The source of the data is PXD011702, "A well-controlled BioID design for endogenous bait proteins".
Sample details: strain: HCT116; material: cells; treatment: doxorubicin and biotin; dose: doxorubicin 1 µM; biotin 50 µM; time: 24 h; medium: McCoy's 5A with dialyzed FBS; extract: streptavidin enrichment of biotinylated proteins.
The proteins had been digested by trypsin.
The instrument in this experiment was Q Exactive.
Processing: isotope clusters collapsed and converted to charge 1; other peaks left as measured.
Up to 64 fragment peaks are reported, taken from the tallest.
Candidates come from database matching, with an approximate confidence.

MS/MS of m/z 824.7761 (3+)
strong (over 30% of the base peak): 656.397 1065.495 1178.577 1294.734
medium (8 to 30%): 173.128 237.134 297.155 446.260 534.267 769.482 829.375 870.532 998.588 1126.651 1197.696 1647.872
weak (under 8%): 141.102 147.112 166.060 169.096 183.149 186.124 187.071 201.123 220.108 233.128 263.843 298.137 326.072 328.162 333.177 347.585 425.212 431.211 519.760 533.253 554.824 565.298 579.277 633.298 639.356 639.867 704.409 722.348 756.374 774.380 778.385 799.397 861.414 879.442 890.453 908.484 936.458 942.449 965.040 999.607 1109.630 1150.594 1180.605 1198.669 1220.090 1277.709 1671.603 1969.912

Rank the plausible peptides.
1. VHPAEPFTGELPAQQTLPILGEK (near certain)

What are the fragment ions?
internal PA-CO 141.102, y1 147.112, internal PA 169.096, internal GE 187.071, b2 237.134, internal PAQ 297.155, internal PAE 298.137, internal AQQ 328.162, y3 333.177, internal PAQQ 425.212, y4 446.260, b10 2+ 533.253, b5 534.267, y10-H2O 2+ 554.824, y12-NH3 2+ 639.356, y6 656.397, y13 2+ 704.409, y7 769.482, b7 778.385, y8 870.532, b8 879.442, b9 936.458, y9 998.588, b10 1065.495, y10-NH3 1109.630, y10 1126.651, a11 1150.594, b11 1178.577, y12-NH3 1277.709, y12 1294.734

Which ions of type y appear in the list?
y1, y3, y4, y6, y7, y8, y9, y10, y12 and y13.

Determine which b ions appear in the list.
b2, b5, b7, b8, b9, b10 and b11.

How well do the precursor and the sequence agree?
Against the calculated m/z of 824.7760, the error is +0.2 ppm.

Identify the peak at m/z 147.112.
m/z 147.112 is assigned as y1, that is, the last residue (K), charge 1+.